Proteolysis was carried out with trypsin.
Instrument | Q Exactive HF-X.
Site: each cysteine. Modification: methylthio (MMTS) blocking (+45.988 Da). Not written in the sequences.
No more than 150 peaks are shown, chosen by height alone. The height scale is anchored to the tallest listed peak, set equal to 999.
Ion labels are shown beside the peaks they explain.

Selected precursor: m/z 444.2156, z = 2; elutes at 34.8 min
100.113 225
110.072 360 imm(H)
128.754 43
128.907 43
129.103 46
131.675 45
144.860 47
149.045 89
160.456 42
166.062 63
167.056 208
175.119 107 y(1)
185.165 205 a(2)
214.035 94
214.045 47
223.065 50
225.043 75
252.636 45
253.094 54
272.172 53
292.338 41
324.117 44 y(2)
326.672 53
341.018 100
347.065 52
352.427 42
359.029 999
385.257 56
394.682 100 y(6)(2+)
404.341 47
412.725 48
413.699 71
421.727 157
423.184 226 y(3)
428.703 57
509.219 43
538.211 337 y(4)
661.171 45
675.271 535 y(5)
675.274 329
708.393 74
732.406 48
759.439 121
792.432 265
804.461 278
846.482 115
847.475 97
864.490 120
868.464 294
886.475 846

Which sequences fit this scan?
- VIHDVCR, 99%